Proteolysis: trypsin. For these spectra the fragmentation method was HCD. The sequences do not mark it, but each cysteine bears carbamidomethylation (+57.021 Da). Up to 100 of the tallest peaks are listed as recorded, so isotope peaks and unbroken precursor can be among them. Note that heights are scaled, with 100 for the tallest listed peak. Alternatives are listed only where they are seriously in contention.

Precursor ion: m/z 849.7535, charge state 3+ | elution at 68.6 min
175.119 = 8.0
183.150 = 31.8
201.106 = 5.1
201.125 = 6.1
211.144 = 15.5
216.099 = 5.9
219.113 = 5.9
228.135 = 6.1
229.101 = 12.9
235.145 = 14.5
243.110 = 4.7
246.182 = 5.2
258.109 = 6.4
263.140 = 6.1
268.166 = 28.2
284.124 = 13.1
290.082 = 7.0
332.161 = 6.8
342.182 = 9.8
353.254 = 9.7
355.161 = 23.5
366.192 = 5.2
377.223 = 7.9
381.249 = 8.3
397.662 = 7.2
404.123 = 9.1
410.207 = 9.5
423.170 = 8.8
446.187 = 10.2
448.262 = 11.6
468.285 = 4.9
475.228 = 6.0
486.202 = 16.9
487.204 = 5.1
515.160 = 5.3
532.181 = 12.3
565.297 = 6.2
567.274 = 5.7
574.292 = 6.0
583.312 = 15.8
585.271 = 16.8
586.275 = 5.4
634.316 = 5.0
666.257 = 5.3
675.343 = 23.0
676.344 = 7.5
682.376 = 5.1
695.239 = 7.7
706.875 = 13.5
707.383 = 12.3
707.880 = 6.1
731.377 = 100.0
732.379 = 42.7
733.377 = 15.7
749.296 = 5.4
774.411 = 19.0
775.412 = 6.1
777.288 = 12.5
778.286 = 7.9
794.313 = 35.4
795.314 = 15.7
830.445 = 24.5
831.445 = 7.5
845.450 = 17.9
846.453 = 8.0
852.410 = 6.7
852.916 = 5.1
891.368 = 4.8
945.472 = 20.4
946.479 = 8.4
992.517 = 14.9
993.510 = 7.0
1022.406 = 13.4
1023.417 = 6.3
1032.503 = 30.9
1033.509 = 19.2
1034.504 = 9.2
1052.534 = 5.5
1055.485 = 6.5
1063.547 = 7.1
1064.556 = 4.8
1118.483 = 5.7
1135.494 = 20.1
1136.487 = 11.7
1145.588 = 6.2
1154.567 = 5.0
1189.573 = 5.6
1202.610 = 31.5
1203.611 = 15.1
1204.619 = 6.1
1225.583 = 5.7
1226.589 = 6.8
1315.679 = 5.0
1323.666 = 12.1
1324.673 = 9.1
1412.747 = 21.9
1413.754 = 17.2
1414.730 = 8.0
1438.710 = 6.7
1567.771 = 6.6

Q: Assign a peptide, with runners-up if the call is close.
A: VYCENQPMLPIGLSDVPGEAMVK
Confidence: confident, 99%

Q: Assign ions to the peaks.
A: {"183.15": "LP-28 internal", "201.11": "PM-28 internal", "201.13": "LS internal", "211.14": "LP internal", "229.10": "PM internal", "235.15": "a2", "243.11": "NQ internal", "246.18": "y2", "258.11": "GEA internal", "263.14": "b2", "268.17": "PIG internal", "284.12": "PGE internal", "290.08": "CE internal", "342.18": "PML internal", "355.16": "PGEA internal", "366.19": "y7^2", "377.22": "y3", "381.25": "LPIG internal", "404.12": "CEN internal", "423.17": "b3", "448.26": "y4", "468.29": "PIGLS internal", "486.20": "PGEAM internal", "487.20": "PGEAM internal 13C", "532.18": "CENQ internal", "583.31": "PIGLSD internal", "585.27": "PGEAMV internal", "586.28": "PGEAMV internal 13C", "666.26": "b5", "706.88": "y14^2", "707.38": "y14^2 13C", "707.88": "y14^2 13C2", "731.38": "y7", "732.38": "y7 13C", "733.38": "y7 13C2", "777.29": "b6-17", "778.29": "b6-17 13C", "794.31": "b6", "795.31": "b6 13C", "830.45": "y8", "831.45": "y8 13C", "891.37": "b7", "945.47": "y9", "946.48": "y9 13C", "1022.41": "b8", "1023.42": "b8 13C", "1032.50": "y10", "1033.51": "y10 13C", "1034.50": "y10 13C2", "1135.49": "b9", "1145.59": "y11", "1202.61": "y12", "1203.61": "y12 13C", "1204.62": "y12 13C2", "1412.75": "y14", "1413.75": "y14 13C"}